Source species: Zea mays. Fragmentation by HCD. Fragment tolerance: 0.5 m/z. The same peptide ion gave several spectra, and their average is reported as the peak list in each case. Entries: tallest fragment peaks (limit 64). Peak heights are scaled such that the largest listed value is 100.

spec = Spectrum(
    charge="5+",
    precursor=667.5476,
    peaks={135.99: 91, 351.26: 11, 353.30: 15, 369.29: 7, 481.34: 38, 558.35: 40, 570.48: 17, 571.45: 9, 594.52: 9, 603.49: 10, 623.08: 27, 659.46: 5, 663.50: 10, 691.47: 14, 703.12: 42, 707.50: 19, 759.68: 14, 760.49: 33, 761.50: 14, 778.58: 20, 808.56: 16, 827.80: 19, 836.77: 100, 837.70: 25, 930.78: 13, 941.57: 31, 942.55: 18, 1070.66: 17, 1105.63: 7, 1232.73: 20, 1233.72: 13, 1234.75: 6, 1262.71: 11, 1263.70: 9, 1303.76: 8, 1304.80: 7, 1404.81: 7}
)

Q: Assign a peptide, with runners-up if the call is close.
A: HTELPLSYYTGVLGMPGLTAYGGFTHVARPK
Confidence: 99%

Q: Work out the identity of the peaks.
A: 135.99 imm(Y), 351.26 b3-NH3, 481.34 b4, 558.35 y16³⁺, 570.48 y5, 594.52 b10-H2O²⁺, 603.49 b10²⁺, 623.08 b11-H2O²⁺, 663.50 a6, 691.47 b6, 703.12 y13²⁺, 707.50 y6, 759.68 y14²⁺, 760.49 b7-H2O, 761.50 b7-H2O+i, 778.58 b7, 808.56 y7, 836.77 y16²⁺, 930.78 y18²⁺, 941.57 b8, 942.55 b8+i, 1232.73 y11, 1233.72 y11+i, 1262.71 b11, 1303.76 y12, 1304.80 y12+i, 1404.81 y13

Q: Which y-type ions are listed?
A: y5, y6, y7, y11, y12, y13, y14, y16 and y18.

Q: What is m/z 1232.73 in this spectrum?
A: m/z: 1232.73 | Ion: y11 | Description: the last 11 residues (YGGFTHVARPK), charge 1+

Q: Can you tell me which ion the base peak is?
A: The ion at m/z 836.77 is y16²⁺, corresponding to the last 16 residues (PGLTAYGGFTHVARPK), charge 2+.

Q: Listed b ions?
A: b4, b6, b7, b8, b10 and b11.